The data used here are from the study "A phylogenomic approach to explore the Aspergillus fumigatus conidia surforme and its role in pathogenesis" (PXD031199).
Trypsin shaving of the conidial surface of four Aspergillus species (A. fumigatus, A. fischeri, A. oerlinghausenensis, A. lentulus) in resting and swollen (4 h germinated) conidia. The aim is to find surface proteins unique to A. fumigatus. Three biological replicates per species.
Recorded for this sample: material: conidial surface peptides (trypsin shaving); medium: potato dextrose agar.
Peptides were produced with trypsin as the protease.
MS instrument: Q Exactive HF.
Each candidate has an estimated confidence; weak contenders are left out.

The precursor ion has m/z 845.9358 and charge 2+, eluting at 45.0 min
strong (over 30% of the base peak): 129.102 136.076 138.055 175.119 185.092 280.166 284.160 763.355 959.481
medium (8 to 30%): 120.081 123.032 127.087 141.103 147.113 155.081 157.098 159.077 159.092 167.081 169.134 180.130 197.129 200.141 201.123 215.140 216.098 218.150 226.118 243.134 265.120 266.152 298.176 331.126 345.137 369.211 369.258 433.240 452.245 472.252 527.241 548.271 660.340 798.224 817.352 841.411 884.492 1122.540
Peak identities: 129.102 = y1-H2O, 136.076 = imm Y, 147.113 = y1, 169.134 = a2, 197.129 = b2, 200.141 = y2-H2O, 201.123 = y2-NH3, 216.098 = SGA internal, 218.150 = y2, 266.152 = b3-H2O, 280.166 = PSL-H2O internal, 284.160 = b3, 298.176 = PSL internal, 331.126 = SQD internal, 369.211 = PSLA internal, 433.240 = y5, 548.271 = y6, 763.355 = y8, 959.481 = y10, 1122.540 = y11
Interpretation: VPSLATYPVSQDSGAAK
Confidence in the match: near certain, 99%
Calculated mass: 1689.8574 Da
Explained intensity: 57%
Cleavages seen: 9 of 16
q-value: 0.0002
Neutral mass: 1689.857 Da
Order not shown by the fragments: V1-P2, L4-T6, P8-V9, S10-Q11, S13-A15